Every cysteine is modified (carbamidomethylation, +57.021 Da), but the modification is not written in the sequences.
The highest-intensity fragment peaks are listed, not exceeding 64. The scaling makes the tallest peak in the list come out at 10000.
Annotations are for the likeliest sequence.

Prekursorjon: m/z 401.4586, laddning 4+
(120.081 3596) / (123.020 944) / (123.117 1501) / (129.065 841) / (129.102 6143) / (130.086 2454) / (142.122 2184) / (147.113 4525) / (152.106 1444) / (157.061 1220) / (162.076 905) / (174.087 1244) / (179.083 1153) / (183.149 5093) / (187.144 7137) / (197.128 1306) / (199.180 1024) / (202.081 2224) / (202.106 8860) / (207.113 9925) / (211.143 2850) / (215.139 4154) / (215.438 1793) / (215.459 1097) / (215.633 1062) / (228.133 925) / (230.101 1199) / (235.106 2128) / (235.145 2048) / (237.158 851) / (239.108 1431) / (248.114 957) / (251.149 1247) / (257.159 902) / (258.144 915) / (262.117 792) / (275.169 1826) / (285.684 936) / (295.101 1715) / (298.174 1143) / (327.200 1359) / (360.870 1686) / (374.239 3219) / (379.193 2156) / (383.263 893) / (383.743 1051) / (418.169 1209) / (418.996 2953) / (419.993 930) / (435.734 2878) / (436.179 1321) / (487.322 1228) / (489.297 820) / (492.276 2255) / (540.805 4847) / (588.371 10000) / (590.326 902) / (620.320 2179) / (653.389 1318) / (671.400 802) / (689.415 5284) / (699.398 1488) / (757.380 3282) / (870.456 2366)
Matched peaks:
147.113: y1
620.320: y5
757.380: y6
379.193: y6++
870.456: y7
435.734: y7++
492.276: y8++
540.805: y9++
360.870: y9+++
235.106: b2
436.179: b4
129.102: y1-H2O
130.086: y1-NH3
418.169: b4-H2O
207.113: a2
298.174: int(SPI)
590.326: int(PILHE)
120.081: imm F
Proposed sequence: SFNSSPILHEESKK
Reliability: 99%
Modified residues: none | Formula: C70H111N19O24 | Taxon: Saccharomyces cerevisiae | Precursor neutral mass: 1601.805 Da

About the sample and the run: The sample was taken from Saccharomyces cerevisiae. Sample conditions: strain: VBD2070; material: meiotic cells; genotype: ndt80 deletion, Exo1-TAP, inducible CDC5; treatment: CDC5 induction; time: 8 h 15 min in meiosis (1 h 15 min after CDC5 induction); medium: sporulation medium; extract: Exo1-TAP pull-down, excised gel band. The digesting enzyme was trypsin. Tandem mass spectra were obtained on Q Exactive HF-X by means of HCD fragmentation.